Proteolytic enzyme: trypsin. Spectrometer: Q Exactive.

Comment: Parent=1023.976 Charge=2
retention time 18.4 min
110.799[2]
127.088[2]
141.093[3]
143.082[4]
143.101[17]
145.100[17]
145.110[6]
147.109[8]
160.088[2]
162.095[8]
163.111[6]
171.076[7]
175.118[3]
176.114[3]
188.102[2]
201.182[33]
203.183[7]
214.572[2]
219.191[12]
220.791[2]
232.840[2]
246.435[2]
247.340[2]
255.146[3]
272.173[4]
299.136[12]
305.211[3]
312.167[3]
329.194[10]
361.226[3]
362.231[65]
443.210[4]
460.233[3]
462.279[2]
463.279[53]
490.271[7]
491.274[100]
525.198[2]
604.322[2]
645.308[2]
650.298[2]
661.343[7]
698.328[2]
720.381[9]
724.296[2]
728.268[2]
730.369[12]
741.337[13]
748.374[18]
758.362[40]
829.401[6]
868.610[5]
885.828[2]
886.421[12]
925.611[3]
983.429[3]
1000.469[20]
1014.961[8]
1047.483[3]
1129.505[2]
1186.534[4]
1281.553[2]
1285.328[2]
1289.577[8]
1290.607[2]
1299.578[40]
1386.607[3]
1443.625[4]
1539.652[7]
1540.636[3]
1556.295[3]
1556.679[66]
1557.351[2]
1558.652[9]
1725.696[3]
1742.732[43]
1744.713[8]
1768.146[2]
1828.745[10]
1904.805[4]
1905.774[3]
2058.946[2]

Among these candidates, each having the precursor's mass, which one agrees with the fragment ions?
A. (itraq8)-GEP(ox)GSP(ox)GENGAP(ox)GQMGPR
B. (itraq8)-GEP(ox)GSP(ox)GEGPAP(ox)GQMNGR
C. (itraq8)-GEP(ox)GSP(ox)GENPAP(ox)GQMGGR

A.

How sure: strong, 90%
What each peak is:
  143.082 int. P(ox)G-CO
  171.076 int. P(ox)G
  175.118 y1
  255.146 y2-NH3
  272.173 y2
  299.136 int. P(ox)GQ
  305.211 whole tag
  312.167 y3-NH3
  329.194 y3
  362.231 b1
  443.210 y4-NH3
  460.233 y4
  463.279 a2
  491.274 b2
  604.322 b3
  645.308 y6
  650.298 y13++
  661.343 b4
  720.381 a5
  730.369 b5-H2O
  741.337 y7-NH3
  748.374 b5
  758.362 y7
  829.401 y8
  886.421 y9
  983.429 y10-NH3
  1000.469 y10
  1014.961 parent-H2O++
  1047.483 b8
  1129.505 y11
  1186.534 y12
  1281.553 y13-H2O
  1289.577 b11
  1299.578 y13
  1386.607 y14
  1443.625 y15
  1539.652 y16-NH3
  1556.679 y16